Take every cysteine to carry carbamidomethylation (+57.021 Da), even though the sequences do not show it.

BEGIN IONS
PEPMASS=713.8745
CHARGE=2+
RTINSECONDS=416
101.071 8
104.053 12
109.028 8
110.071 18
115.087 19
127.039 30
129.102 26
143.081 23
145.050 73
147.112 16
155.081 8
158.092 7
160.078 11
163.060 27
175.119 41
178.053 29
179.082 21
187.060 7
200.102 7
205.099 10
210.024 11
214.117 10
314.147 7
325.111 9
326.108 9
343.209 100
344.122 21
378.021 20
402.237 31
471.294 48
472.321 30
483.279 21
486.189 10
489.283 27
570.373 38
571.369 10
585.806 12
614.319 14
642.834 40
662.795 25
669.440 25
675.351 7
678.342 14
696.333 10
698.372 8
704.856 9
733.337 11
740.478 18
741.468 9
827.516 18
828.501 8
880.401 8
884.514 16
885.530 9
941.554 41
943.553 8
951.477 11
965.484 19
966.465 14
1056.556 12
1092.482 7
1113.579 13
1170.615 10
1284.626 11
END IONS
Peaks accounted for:
  175.119 y1 +R
  343.209 y3 +PA
  570.373 y5 +VK
  669.440 y6 +V
  740.478 y7 +A
  827.516 y8 +S
  884.514 y9 +G
  941.554 y10 +G
  1113.579 y12 +GD
  1170.615 y13 +G
  585.806 y13^2
  614.319 y14^2 +G
  642.834 y15^2 +G
  678.342 y16^2 +A
  143.081 b2 +AA
  200.102 b3 +G
  314.147 b5 +GG
  486.189 b7 +GD
  158.092 y1-17
  115.087 a2
  704.856 precursor-18^2
Assignment: AAGGGGDGGSAVVKPAR (99%)
Modified residues: none | Formula: C58H99N21O21 | Calculated mass: 1425.7324 Da | Mass error: +1.4 ppm | Bonds covered: 13 of 16 | From protein: Uncharacterized protein (CHLRE_06g310400v5, A0A2K3DRS7)

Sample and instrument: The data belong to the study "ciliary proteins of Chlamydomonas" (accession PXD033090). organism=Chlamydomonas reinhardtii. Conditions of this sample: strain: 21gr (CC-1690, mt+); genotype: wild type; material: cilia. Enzyme used for proteolysis: trypsin. Acquisition details: instrument Q Exactive HF, fragmentation HCD.